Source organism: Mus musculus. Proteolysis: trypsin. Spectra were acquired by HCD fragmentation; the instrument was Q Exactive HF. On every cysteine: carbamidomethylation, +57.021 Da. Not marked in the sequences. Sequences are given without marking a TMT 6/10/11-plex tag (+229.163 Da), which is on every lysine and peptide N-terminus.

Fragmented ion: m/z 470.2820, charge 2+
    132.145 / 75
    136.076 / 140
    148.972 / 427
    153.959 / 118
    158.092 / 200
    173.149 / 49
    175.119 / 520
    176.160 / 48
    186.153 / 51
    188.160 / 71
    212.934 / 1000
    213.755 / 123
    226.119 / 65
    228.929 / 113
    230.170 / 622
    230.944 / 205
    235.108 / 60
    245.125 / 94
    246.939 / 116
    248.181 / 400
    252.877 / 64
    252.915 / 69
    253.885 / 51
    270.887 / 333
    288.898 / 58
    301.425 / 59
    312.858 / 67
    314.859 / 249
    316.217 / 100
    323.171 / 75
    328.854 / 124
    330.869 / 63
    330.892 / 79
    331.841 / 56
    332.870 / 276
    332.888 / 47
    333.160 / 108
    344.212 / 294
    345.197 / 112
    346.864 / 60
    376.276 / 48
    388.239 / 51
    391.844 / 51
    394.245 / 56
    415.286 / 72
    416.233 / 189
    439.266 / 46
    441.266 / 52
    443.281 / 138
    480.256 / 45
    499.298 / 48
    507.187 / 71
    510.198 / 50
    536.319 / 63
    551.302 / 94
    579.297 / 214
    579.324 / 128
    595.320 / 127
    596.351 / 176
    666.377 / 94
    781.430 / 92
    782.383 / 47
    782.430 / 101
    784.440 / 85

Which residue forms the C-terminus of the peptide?
Residue: arginine (R).

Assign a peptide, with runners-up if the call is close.
NPPAGVR
Confidence: 90%
Runners-up: none

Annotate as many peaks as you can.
{"158.09": "y1-NH3", "175.12": "y1", "230.17": "whole tag", "316.22": "a1", "344.21": "b1", "441.27": "b2", "499.30": "y5", "579.32": "y6-NH3", "596.35": "y6", "666.38": "b5"}

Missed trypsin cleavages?
Missed cleavages: none.